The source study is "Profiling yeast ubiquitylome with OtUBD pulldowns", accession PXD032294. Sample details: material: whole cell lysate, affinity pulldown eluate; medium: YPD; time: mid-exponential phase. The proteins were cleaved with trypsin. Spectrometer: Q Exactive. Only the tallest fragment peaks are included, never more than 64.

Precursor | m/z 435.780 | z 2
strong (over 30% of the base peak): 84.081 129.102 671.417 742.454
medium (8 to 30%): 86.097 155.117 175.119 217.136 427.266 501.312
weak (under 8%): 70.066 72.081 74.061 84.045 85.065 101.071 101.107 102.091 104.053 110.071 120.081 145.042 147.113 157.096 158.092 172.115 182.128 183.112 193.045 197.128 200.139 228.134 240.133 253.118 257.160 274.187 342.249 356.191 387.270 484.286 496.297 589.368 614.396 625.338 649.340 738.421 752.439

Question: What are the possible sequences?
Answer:
1. KAGLNIVR	99%

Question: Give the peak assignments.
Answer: 72.081 (V immonium), 84.081 (K-NH3 immonium), 86.097 (L/I immonium), 101.107 (a_1), 158.092 (y_1-NH3), 175.119 (y_1), 182.128 (b_2-H2O), 183.112 (b_2-NH3), 200.139 (b_2), 228.134 (int(LN)), 240.133 (b_3-NH3), 257.160 (b_3), 274.187 (y_2), 356.191 (int(AGLN)), 387.270 (y_3), 427.266 (prec-NH3(2+)), 484.286 (b_5), 501.312 (y_4), 614.396 (y_5), 671.417 (y_6), 742.454 (y_7)

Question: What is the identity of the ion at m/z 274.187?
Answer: The ion observed at m/z 274.187 is y_2. It represents the last 2 residues (VR), charge 1+.